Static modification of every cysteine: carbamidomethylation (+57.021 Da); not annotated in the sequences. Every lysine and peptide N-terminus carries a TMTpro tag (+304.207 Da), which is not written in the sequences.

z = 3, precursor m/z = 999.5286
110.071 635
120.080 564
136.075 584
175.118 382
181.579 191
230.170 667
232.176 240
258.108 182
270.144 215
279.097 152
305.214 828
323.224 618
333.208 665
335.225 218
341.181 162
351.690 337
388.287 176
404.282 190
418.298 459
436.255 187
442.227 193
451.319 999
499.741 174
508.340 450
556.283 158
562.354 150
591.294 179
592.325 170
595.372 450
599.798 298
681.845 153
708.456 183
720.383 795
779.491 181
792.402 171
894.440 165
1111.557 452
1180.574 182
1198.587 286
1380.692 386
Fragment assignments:
y1 451.32
y2 508.34
y3 595.37
y4 708.46
y5 779.49
b3 592.33
b4 720.38
b7 1111.56
b8 1198.59
b8-H2O 1180.57
b10-H2O 1380.69
internal AGE 258.11
immonium Y 136.08
whole tag 305.21
ID: EGTQYDLSVTALYASGAGEALSGK (confidence 90%)
Modified residues: only the fixed ones
Calculated monoisotopic mass: 2995.5635 Da
Mass error: +0.1 ppm
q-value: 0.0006
Taxon: Mus musculus
Neutral mass: 2995.564 Da
Residues whose order the peaks leave open: E1-T3, Y5-L7, V9-E19

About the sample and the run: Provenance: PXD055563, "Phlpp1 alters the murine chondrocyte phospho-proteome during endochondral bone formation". The sample was sourced from Mus musculus. Recorded for this sample: material: chondrocytes; extract: total protein (unenriched); fraction: 03. Enzymatic digestion was performed using trypsin. Acquisition instrument: Orbitrap Fusion Lumos.